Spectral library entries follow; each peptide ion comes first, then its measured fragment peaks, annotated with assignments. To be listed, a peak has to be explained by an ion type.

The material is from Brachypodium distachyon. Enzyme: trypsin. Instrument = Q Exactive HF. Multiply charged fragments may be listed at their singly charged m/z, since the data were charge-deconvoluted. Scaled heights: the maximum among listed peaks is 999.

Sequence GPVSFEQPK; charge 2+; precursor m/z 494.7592
120.08 415 imm(F)
127.09 758 a2
129.10 679 y1-H2O
130.09 154 y1-NH3
147.11 327 y1
155.08 999 b2
226.15 172 a3
244.17 430 y2
254.15 115 b3
354.21 66 y3-H2O
355.20 128 y3-NH3
501.27 86 y4
648.33 154 y5
735.37 833 y6
834.44 297 y7
How sure: 99%

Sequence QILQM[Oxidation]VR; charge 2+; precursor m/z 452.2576
112.09 34 imm(R-NH3)
158.09 53 y1-NH3
175.12 456 y1
214.15 561 a2
224.14 232 b2-H2O
225.12 81 b2-NH3
242.15 241 b2
257.16 30 y2-NH3
274.19 132 y2
337.22 44 b3-H2O
338.21 60 b3-NH3
355.23 28 b3
357.22 154 y3-CH4SO
421.22 367 y3
485.28 392 y4-CH4SO
532.26 135 y4-NH3
549.28 627 y4
598.37 969 y5-CH4SO
645.34 44 y5-NH3
662.37 999 y5
711.45 30 y6-CH4SO
How sure: 99%

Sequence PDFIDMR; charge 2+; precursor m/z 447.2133
120.08 121 imm(F)
158.09 53 y1-NH3
175.12 176 y1
185.09 293 a2
213.09 468 b2
289.13 53 y2-NH3
306.16 999 y2
360.15 105 b3
376.19 35 internal DFI
404.16 26 y3-NH3
421.18 83 y3
534.27 60 y4
681.34 350 y5
796.36 438 y6
How sure: 99%

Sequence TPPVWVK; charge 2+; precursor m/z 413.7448
129.10 402 y1-H2O
130.09 182 y1-NH3
147.11 286 y1
159.09 189 imm(W)
171.11 999 a2
199.11 209 b2
246.18 108 y2
383.21 507 internal PVW
432.26 344 y3
480.26 84 internal PPVW
482.28 190 internal PVWV
531.33 86 y4
579.32 45 internal PPVWV
628.38 996 y5
725.43 416 y6
How sure: 99%